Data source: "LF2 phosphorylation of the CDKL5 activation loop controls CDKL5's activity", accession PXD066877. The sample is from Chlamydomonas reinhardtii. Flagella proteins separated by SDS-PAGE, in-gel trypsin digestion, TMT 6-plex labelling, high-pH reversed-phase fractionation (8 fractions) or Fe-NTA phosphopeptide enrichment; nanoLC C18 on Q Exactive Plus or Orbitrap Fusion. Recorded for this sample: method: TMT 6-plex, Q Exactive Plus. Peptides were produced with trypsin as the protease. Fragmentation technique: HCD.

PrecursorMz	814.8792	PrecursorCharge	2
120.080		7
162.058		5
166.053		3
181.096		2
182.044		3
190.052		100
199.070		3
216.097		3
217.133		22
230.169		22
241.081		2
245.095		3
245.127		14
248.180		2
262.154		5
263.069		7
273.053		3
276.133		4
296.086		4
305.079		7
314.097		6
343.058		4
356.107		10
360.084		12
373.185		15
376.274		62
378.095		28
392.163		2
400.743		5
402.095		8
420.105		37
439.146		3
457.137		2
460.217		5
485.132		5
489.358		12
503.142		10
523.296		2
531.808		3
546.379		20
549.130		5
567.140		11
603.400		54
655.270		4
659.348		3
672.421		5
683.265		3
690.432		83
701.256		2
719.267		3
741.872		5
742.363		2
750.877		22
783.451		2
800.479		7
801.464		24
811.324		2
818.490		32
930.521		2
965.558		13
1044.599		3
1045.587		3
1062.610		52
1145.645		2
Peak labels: y1 +K[TMT6plex] at 376.27 | y2 +I at 489.36 | y3 +G at 546.38 | y4 +G at 603.40 | y5 +S at 690.43 | y6 +Q at 818.49 | y7 +F at 965.56 | y8 +P at 1062.61 | y8(2+) at 531.81 | b1 +[Acetyl]-M[Oxidation] at 190.05 | b2 +D at 305.08 | b3 +D at 420.11 | b4 +M[Oxidation] at 567.14 | y5-H2O at 672.42 | y6-H2O at 800.48 | y6-NH3 at 801.46 | y6-H2O(2+) at 400.74 | y8-H2O at 1044.60 | y8-NH3 at 1045.59 | y8-NH3(2+) at 523.30 | y9-CH4SO at 1145.65 | b2-CH4SO at 241.08 | b3-CH4SO at 356.11 | b3-H2O at 402.10 | b4-CH4SO at 503.14 | b4-H2O at 549.13 | a1 at 162.06 | int QS at 216.10 | int PF-CO at 217.13 | int M[Oxidation]P at 245.10 | int PF at 245.13 | int DM[Oxidation] at 263.07 | int FQ at 276.13 | int PFQ at 373.19 | int DDM[Oxidation] at 378.10 | int M[Oxidation]PF at 392.16 | int PFQS at 460.22 | Imm-F at 120.08 | whole tag at 230.17
ID: [Acetyl]-M[Oxidation]DDM[Oxidation]PFQSGGIK[TMT6plex] 99%
PTMs: acetylation on the N-terminus, oxidation on M1, oxidation on M4 and a TMT 6/10/11-plex tag on K12
Elemental formula: C66[13C]4H110N15[15N]O24S2
Calculated monoisotopic mass: 1627.7425 Da
Precursor mass error: +0.8 ppm
Intensity explained: 87%
Backbone bonds with an ion: 11 of 11
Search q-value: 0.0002
From protein: Mr19,000 outer arm dynein light chain (CHLRE_12g527750v5, O04355)
Protein's organism: Chlamydomonas reinhardtii
Neutral mass: 1627.744 Da